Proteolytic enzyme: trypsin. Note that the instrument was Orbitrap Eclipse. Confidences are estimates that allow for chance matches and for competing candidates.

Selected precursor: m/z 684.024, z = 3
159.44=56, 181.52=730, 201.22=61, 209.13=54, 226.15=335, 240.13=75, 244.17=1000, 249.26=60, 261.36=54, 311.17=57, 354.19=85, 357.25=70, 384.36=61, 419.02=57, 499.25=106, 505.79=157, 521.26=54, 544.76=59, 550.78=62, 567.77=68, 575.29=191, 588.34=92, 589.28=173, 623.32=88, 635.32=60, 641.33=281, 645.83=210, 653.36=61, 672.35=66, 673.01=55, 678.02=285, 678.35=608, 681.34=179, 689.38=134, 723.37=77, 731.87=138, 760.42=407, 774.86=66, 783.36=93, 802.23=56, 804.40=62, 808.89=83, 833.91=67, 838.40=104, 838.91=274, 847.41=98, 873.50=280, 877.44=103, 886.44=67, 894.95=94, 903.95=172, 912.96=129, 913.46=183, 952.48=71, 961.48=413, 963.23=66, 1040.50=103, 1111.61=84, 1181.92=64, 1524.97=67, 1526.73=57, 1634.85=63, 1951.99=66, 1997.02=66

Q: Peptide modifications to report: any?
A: No, none to report.

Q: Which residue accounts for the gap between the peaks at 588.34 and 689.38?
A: The match is threonine (T): gap 101.04, residue mass 101.05.

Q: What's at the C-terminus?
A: That is lysine (K).

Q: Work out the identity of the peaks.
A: 244.17 y2 +PK, 357.25 y3 +L, 588.34 y6 +SGS, 689.38 y7 +T, 760.42 y8 +A, 873.50 y9 +L, 505.79 y10(2+) +H, 1111.61 y11 +T, 672.35 y13(2+) +TM, 877.44 y17(2+), 912.96 y18(2+) +A, 961.48 y19(2+) +P, 641.33 y19(3+), 226.15 b2 +KP, 354.19 b7(2+), 1040.50 b10 +TMT, 589.28 b11(2+) +H, 645.83 b12(2+) +L, 681.34 b13(2+) +A, 731.87 b14(2+) +T, 847.41 b17(2+) +SGS, 903.95 b18(2+) +L, 952.48 b19(2+) +P, 209.13 b2-17, 838.40 b17-18(2+), 838.91 b17-17(2+), 894.95 b18-18(2+), 678.02 prec-18(3+), 678.35 prec-17(3+), 240.13 int(PAA), 311.17 int(PAAA), 913.46 y18(2+) M+1

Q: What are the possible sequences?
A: KPAAAMHTMTHLATSGSLPK (prob. 0.99)